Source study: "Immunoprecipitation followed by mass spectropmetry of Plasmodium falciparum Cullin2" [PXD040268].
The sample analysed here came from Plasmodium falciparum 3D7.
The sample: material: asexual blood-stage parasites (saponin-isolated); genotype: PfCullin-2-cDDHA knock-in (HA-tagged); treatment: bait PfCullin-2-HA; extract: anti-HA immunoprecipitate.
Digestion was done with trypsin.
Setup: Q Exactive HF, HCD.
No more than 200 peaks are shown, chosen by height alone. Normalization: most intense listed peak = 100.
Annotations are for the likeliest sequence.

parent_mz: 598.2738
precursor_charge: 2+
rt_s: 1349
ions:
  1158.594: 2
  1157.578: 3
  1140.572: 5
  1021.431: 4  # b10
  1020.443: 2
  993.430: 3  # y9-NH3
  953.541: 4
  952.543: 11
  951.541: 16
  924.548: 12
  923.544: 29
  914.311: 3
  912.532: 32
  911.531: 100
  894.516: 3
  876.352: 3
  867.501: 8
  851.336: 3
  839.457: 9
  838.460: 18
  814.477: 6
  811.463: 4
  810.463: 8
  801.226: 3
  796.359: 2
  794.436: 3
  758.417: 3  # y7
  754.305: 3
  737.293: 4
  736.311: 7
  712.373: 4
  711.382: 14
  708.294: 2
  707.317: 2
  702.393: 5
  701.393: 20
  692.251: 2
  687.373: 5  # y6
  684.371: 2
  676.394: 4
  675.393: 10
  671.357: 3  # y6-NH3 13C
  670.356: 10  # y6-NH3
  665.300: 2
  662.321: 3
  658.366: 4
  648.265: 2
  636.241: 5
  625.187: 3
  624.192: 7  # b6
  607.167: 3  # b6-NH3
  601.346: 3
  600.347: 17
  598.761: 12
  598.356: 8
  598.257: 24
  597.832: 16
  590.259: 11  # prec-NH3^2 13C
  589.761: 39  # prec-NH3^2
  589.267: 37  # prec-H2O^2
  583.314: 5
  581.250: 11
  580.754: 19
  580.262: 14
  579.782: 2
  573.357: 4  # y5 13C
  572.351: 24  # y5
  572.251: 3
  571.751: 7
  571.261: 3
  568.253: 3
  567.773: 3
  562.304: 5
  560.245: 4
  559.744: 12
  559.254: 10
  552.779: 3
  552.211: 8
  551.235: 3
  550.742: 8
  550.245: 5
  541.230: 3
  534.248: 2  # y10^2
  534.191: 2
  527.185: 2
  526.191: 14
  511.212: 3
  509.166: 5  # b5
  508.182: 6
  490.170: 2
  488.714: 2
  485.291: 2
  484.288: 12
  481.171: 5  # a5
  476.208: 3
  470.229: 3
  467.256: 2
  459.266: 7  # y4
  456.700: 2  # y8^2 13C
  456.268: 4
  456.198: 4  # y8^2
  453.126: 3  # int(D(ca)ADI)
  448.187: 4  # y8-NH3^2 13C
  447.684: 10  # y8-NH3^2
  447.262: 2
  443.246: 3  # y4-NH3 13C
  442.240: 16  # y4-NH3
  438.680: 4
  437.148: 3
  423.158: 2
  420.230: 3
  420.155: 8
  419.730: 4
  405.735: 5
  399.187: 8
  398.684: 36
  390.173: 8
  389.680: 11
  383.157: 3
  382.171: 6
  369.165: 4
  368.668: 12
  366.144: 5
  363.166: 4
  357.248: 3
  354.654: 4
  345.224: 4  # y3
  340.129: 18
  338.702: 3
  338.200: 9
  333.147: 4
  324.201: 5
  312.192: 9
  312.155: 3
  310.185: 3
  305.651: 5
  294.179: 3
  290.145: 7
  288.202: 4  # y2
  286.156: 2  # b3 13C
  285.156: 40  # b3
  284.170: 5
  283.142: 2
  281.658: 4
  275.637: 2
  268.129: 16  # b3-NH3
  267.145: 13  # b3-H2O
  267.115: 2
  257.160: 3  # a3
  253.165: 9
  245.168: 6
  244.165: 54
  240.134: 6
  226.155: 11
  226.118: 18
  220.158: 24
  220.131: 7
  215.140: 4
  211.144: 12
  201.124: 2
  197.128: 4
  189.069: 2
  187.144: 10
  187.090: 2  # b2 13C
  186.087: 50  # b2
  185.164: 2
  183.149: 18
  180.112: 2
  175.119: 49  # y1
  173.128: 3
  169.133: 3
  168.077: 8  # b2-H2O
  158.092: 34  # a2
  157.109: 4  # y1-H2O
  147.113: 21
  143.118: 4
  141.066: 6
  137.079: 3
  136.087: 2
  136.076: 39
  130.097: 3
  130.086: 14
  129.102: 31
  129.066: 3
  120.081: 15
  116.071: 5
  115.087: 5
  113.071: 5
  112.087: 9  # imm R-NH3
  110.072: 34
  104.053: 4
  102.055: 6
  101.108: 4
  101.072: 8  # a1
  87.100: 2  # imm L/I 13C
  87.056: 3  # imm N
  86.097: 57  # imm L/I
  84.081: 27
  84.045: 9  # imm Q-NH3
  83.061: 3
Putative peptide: QGVDADINGLR with a calcium ion in place of two protons (+37.947 Da); the site is not settled (90%)
From protein: Keratin, type I cytoskeletal 9 (KRT9, P35527)
Neutral mass: 1194.533 Da